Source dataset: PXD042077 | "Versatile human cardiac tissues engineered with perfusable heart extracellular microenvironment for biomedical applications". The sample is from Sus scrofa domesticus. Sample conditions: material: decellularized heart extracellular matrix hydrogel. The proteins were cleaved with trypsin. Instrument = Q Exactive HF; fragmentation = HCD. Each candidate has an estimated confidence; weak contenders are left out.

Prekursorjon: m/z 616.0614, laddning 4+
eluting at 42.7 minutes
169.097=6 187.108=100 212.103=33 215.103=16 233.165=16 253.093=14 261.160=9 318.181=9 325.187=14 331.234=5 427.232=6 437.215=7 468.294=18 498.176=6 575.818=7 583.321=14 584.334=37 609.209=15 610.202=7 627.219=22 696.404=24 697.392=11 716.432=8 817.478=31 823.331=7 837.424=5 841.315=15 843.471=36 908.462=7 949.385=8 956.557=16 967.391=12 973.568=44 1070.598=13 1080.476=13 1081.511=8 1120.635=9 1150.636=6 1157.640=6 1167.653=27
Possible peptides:
1) DVENMHDPVSGLPNLFLDHALK: 90%
Precursor mass error: +2.3 ppm
Neutral mass: 2460.216 Da
Order taken from the database: D1-V2, E3-D7, P8-L12, A20-K22
Interpreted peaks:
169.097=6 [n/a] 187.108=100 [a2] 212.103=33 [internal PN] 215.103=16 [b2] 233.165=16 [internal LF-CO] 253.093=14 [internal HD] 261.160=9 [internal LF] 318.181=9 [n/a] 325.187=14 [internal LPN] 331.234=5 [y3] 427.232=6 [n/a] 437.215=7 [internal LDHA] 468.294=18 [y4] 498.176=6 [internal NMHD] 575.818=7 [y10-NH3++] 583.321=14 [y5] 584.334=37 [y10++] 609.209=15 [n/a] 610.202=7 [n/a] 627.219=22 [n/a] 696.404=24 [y6] 697.392=11 [n/a] 716.432=8 [n/a] 817.478=31 [n/a] 823.331=7 [n/a] 837.424=5 [n/a] 841.315=15 [b7] 843.471=36 [y7] 908.462=7 [n/a] 949.385=8 [n/a] 956.557=16 [y8] 967.391=12 [n/a] 973.568=44 [n/a] 1070.598=13 [y9] 1080.476=13 [n/a] 1081.511=8 [n/a] 1120.635=9 [n/a] 1150.636=6 [y10-NH3] 1157.640=6 [n/a] 1167.653=27 [y10]